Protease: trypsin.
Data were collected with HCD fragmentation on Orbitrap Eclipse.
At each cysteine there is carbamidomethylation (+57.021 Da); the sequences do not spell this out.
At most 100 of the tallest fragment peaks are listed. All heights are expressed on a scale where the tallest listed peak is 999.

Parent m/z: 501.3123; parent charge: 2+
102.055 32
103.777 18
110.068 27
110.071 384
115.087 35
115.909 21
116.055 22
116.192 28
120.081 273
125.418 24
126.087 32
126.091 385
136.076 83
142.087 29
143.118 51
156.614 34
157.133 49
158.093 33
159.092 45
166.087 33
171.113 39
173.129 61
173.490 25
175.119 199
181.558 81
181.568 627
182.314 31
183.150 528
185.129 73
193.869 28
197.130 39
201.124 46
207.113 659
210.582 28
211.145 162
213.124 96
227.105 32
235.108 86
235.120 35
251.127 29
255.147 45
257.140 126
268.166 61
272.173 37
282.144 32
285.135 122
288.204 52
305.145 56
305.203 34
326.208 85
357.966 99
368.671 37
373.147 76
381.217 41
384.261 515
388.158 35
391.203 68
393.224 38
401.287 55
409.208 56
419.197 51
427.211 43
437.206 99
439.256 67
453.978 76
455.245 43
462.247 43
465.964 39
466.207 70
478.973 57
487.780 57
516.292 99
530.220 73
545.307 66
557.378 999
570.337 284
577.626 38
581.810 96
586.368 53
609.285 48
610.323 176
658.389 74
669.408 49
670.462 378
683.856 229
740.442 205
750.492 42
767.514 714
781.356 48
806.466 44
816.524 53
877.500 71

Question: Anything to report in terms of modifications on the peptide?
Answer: Modifications to report: none.

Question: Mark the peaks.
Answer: 120.08 (F immonium), 158.09 (y1-NH3), 175.12 (y1), 207.11 (a2), 235.11 (b2), 268.17 (int PIG), 288.20 (y2), 384.26 (y7 2+), 401.29 (y3), 557.38 (y5), 670.46 (y6), 750.49 (y7-NH3), 767.51 (y7)

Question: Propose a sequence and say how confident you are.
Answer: {"SFPIGVIIR": "99%"}

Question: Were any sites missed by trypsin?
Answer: Zero.

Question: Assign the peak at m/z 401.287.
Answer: m/z 401.287, ion y3, the last 3 residues (IIR), charge 1+.

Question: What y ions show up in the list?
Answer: y1, y2, y3, y5, y6 and y7.